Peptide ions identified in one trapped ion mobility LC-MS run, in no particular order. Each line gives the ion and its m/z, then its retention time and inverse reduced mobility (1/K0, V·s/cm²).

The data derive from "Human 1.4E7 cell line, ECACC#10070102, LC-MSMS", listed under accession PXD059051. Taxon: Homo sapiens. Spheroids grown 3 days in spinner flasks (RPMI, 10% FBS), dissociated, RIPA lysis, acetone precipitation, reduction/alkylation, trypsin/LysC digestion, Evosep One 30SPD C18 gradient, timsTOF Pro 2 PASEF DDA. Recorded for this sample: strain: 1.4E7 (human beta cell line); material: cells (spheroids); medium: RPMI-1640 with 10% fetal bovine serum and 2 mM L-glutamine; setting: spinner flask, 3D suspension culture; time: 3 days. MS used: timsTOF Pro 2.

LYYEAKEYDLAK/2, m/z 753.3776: 20.5 min, 1/K0 1.079
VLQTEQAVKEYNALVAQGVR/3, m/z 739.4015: 33.2 min, 1/K0 0.996
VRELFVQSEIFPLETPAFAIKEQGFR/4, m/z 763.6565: 41.0 min, 1/K0 0.982
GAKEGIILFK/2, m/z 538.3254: 24.5 min, 1/K0 0.869
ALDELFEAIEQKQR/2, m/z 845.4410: 37.7 min, 1/K0 1.111
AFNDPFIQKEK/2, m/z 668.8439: 22.2 min, 1/K0 0.975
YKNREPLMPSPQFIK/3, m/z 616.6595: 24.1 min, 1/K0 0.878
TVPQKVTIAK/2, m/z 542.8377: 9.9 min, 1/K0 0.868
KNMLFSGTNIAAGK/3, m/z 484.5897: 22.5 min, 1/K0 0.782
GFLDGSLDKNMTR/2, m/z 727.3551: 26.2 min, 1/K0 1.030
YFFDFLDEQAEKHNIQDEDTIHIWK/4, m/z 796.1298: 38.8 min, 1/K0 0.980
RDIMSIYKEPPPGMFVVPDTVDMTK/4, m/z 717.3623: 36.6 min, 1/K0 0.999
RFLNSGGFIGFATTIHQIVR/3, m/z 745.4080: 38.7 min, 1/K0 1.027
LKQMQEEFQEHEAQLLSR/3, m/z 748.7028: 27.2 min, 1/K0 0.971
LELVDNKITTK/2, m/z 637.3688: 18.9 min, 1/K0 0.941
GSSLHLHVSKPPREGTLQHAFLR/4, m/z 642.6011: 19.4 min, 1/K0 0.885
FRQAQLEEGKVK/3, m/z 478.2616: 9.4 min, 1/K0 0.771
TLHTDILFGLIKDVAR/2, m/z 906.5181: 42.0 min, 1/K0 1.199
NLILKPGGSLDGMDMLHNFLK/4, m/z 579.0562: 40.9 min, 1/K0 0.879
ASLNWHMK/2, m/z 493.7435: 17.6 min, 1/K0 0.826
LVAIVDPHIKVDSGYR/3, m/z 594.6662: 26.2 min, 1/K0 0.876
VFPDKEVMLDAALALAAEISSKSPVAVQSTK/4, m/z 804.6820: 42.4 min, 1/K0 1.059
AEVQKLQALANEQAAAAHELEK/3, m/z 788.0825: 29.4 min, 1/K0 1.035
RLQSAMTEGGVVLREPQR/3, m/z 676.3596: 18.9 min, 1/K0 0.940
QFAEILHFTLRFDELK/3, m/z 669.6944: 41.1 min, 1/K0 0.917
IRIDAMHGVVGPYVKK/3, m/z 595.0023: 22.3 min, 1/K0 0.904
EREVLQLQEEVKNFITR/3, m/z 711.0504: 37.3 min, 1/K0 0.926
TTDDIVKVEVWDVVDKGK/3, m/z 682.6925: 34.3 min, 1/K0 0.928
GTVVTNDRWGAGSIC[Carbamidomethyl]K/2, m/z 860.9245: 18.3 min, 1/K0 1.073
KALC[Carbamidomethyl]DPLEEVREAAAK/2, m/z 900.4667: 26.9 min, 1/K0 1.116
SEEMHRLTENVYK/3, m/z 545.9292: 14.0 min, 1/K0 0.785
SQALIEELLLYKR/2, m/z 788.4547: 38.9 min, 1/K0 1.070
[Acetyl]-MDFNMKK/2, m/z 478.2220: 21.9 min, 1/K0 0.790
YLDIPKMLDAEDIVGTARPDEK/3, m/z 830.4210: 37.3 min, 1/K0 1.042
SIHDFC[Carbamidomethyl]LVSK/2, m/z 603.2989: 21.6 min, 1/K0 0.906
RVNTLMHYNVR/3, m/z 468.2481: 13.4 min, 1/K0 0.793
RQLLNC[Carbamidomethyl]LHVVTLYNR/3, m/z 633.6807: 29.1 min, 1/K0 0.872
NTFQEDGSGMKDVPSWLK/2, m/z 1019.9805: 31.7 min, 1/K0 1.173
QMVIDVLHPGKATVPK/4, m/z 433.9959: 26.0 min, 1/K0 0.798
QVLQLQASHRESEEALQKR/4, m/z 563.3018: 13.7 min, 1/K0 0.814
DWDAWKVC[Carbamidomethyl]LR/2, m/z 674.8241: 33.7 min, 1/K0 0.965
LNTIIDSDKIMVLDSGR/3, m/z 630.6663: 33.4 min, 1/K0 0.852
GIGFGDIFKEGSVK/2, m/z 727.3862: 33.7 min, 1/K0 1.026
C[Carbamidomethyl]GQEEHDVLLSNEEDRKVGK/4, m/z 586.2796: 12.6 min, 1/K0 0.785
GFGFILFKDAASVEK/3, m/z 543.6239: 38.1 min, 1/K0 0.806
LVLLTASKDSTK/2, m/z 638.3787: 17.8 min, 1/K0 0.973
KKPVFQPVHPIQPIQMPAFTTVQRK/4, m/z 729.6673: 29.8 min, 1/K0 0.996
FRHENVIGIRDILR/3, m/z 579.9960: 26.1 min, 1/K0 0.856
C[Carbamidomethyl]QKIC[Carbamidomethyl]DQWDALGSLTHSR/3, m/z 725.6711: 29.8 min, 1/K0 0.955
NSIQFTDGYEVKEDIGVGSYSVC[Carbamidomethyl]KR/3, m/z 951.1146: 29.5 min, 1/K0 1.154
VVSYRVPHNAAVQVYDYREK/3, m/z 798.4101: 20.1 min, 1/K0 1.021
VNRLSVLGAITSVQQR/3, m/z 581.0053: 32.7 min, 1/K0 0.890
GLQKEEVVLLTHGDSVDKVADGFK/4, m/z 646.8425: 30.5 min, 1/K0 0.911
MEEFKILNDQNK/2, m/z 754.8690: 23.1 min, 1/K0 1.024
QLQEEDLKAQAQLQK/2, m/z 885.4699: 16.6 min, 1/K0 1.144
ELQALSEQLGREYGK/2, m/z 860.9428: 26.3 min, 1/K0 1.127
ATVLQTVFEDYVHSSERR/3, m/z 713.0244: 40.6 min, 1/K0 0.930